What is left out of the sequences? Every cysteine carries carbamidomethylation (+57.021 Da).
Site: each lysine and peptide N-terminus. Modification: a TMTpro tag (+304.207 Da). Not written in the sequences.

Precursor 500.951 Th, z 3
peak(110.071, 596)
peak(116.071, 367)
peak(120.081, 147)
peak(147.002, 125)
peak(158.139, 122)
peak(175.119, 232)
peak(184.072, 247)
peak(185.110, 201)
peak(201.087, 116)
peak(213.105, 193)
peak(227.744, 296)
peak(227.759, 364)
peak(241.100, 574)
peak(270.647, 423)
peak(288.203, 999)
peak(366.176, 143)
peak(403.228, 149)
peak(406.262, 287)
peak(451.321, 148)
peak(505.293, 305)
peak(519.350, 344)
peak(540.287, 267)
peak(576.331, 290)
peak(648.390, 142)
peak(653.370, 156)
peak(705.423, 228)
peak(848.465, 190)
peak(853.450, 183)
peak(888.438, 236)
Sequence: GGRICLHDIR - 0.99
Mods: only the fixed ones
Backbone bonds with an ion: 5 of 9
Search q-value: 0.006
Protein: Putative ferritin heavy polypeptide-like 19 (FTH1P19, P0C7X4)
Peak annotations: 110.07: imm(H); 175.12: y1; 270.65: y4(2+); 288.20: y2; 366.18: LHD internal; 403.23: y3; 540.29: y4; 653.37: y5; 848.47: b5

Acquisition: Derived from Homo sapiens. Recorded for this sample: material: cells. Enzymatic digestion was performed using trypsin. Fragment ions were generated by HCD.